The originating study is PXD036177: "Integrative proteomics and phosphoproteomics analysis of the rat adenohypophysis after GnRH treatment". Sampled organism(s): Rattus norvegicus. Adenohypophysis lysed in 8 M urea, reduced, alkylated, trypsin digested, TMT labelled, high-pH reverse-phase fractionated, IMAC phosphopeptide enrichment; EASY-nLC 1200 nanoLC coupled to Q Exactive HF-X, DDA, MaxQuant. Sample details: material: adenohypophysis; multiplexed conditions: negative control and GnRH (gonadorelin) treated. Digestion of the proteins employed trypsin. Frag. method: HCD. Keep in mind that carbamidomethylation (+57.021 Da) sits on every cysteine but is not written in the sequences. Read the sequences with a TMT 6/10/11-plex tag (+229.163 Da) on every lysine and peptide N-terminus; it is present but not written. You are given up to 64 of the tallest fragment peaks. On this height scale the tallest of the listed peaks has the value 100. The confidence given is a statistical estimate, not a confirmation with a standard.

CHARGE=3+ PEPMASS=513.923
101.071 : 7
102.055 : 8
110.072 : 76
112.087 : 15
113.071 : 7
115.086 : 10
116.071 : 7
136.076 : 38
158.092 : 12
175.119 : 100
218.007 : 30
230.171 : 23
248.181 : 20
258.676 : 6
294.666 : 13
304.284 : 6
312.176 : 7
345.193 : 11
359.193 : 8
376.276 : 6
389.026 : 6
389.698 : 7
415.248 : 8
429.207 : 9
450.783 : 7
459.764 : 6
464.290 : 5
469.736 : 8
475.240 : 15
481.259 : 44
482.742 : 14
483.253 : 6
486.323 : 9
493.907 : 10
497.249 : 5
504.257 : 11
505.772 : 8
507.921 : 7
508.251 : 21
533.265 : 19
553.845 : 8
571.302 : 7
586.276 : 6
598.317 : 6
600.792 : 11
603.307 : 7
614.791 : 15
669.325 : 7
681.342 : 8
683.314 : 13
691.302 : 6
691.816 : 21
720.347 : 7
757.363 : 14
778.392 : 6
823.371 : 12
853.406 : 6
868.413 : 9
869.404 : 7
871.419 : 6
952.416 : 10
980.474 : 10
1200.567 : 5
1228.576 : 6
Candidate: SRDEGYQYHR, high
PTMs: only the fixed ones
Chemical formula: C63[13C]4H99N20[15N]O21
Calculated mass: 1538.7429 Da
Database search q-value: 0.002
Source protein: ubiquitinyl hydrolase 1 (Otud4, A0ABK0LA32)
Location: 1072-1081
Protein's organism: Rattus norvegicus
Matched peaks:
m/z 175.119: y1 +R
m/z 312.176: y2 +H
m/z 475.240: y3 +Y
m/z 603.307: y4 +Q
m/z 823.371: y6 +GY
m/z 952.416: y7 +E
m/z 294.666: b3++ +SRD
m/z 359.193: b4++ +E
m/z 533.265: b7++ +GYQ
m/z 1228.576: b8 +Y
m/z 614.791: b8++
m/z 683.314: b9++ +H
m/z 158.092: y1-NH3
m/z 586.276: y4-NH3
m/z 571.302: b3-NH3
m/z 757.363: b5-NH3
m/z 507.921: precursor-H2O+++
m/z 508.251: precursor-NH3+++
m/z 101.071: immonium Q
m/z 102.055: immonium E
m/z 110.072: immonium H
m/z 112.087: immonium R-NH3
m/z 136.076: immonium Y
m/z 230.171: whole tag